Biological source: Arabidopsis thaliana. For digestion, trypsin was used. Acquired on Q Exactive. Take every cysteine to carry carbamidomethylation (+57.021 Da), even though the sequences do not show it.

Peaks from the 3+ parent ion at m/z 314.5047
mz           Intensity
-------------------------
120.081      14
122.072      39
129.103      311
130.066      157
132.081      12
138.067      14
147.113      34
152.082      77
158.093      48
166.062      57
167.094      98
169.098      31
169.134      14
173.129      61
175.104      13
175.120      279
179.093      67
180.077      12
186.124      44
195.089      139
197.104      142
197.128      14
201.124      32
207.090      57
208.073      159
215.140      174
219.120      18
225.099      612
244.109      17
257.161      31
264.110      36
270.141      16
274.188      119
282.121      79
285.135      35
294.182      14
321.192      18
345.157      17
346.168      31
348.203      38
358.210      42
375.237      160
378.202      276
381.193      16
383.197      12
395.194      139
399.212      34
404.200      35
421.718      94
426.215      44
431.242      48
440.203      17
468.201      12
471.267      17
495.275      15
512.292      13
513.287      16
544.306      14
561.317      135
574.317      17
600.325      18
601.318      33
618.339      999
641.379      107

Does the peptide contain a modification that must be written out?
None to report.

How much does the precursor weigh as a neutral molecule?
Mass (neutral) 940.492 Da, computed as (m/z − 1.00728) × 3.

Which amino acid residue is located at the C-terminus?
The residue is arginine (R).

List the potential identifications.
VSHGWTVR
Conf.: very strong, 99%

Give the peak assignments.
[(175.120, "y1"), (274.188, "y2"), (375.237, "y3"), (561.317, "y4"), (618.339, "y5"), (378.202, "y6(2+)"), (421.718, "y7(2+)"), (381.193, "b4"), (158.093, "y1-NH3"), (257.161, "y2-NH3"), (358.210, "y3-NH3"), (600.325, "y5-H2O"), (601.318, "y5-NH3"), (169.098, "b2-H2O"), (167.094, "internal-HG-CO"), (173.129, "internal-TV-CO"), (195.089, "internal-HG"), (197.104, "internal-SH-CO"), (201.124, "internal-TV"), (207.090, "internal-SH-H2O"), (225.099, "internal-SH"), (244.109, "internal-GW"), (264.110, "internal-SHG-H2O"), (282.121, "internal-SHG"), (345.157, "internal-GWT"), (468.201, "internal-SHGW")]

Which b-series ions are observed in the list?
b4.

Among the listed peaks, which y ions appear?
y1, y2, y3, y4, y5, y6 and y7.

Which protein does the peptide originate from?
Dienelactone hydrolase domain-containing protein (At3g23600, A0A654FBX6), residues 204 to 211; number of other genes with the same peptide: 3.